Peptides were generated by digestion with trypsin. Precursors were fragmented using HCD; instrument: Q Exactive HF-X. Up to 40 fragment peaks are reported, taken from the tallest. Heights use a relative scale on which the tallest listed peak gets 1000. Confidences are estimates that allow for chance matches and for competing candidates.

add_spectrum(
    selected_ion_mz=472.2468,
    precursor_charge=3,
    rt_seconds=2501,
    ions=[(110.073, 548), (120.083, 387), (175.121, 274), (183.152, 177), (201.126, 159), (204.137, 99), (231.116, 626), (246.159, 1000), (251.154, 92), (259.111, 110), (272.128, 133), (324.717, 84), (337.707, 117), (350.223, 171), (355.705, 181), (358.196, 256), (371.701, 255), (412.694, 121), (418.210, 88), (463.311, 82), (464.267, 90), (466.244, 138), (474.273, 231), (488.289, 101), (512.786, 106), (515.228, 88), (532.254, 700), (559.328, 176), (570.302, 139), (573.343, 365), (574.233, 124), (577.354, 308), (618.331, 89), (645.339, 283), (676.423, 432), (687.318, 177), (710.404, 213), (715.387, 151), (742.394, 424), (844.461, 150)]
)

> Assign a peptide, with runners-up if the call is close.
QFDSNLHVIDAR [almost certain]

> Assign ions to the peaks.
110.073 imm H; 120.083 imm F; 175.121 y1; 246.159 y2; 251.154 internal-LH; 259.111 b2-NH3; 350.223 internal-LHV; 355.705 y6 2+; 412.694 b7-H2O 2+; 463.311 internal-LHVI; 464.267 internal-NLHV; 466.244 precursor-H2O 3+; 474.273 y4; 512.786 y9 2+; 570.302 y10 2+; 573.343 y5; 574.233 b5-H2O; 687.318 b6-H2O; 710.404 y6
Probably co-isolated: VGDLAAEIR (2+, m/z 472.27): 272.128 b3; 488.289 y4; 559.328 y5; 844.461 y8